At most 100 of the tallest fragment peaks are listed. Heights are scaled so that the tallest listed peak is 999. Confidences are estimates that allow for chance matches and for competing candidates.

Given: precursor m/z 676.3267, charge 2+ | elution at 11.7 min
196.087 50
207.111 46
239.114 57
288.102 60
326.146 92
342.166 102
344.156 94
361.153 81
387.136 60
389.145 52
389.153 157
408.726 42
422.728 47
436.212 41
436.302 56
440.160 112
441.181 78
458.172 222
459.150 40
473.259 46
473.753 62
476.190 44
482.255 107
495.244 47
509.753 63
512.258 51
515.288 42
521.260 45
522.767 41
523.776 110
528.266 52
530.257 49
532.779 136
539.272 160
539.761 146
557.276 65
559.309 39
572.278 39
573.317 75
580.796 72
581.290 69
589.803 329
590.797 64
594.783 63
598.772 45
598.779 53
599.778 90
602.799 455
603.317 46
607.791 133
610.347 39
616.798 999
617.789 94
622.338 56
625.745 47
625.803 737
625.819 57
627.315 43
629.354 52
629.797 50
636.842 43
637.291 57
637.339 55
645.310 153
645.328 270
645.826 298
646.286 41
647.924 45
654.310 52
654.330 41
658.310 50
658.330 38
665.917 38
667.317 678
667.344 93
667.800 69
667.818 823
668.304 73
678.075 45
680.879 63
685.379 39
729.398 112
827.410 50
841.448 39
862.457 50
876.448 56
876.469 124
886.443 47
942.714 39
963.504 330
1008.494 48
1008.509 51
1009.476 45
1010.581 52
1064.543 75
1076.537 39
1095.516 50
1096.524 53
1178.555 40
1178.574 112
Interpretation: (ac)-MNTSFTRKSHT
How sure: 99%
Modifications: acetylation on the N-terminus
Chemical formula: C56H90N18O19S
Precursor mass error: +2.8 ppm
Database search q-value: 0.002
Protein match: 2',3'-cyclic-nucleotide 3'-phosphodiesterase (Cnp, P16330)
Protein positions: 1-11
Species: Mus musculus
Identified fragments: 239.114 (y2-H2O), 288.102 (b2), 326.146 (y3-H2O), 344.156 (y3), 361.153 (a3), 389.153 (b3), 458.172 (b4-H2O), 459.150 (b4-NH3), 476.190 (b4), 482.255 (y8^2), 523.776 (y9-H2O^2), 532.779 (y9^2), 539.761 (b9-NH3^2), 580.796 (y10-H2O^2), 581.290 (y10-NH3^2), 589.803 (y10^2), 607.791 (b10-H2O^2), 610.347 (y5-H2O), 616.798 (b10^2), 667.317 (precursor-H2O^2), 667.818 (precursor-NH3^2), 729.398 (y6), 876.469 (y7), 963.504 (y8), 1008.494 (b8), 1064.543 (y9), 1095.516 (b9), 1096.524 (b9 iso1), 1178.574 (y10)

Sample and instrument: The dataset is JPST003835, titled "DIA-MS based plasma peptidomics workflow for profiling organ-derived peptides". Organism of origin: Mus musculus. The sample: material: cerebellum; extract: endogenous peptide extract. Measurement was carried out with no protease digestion. The experiment used timsTOF HT as its mass spectrometer.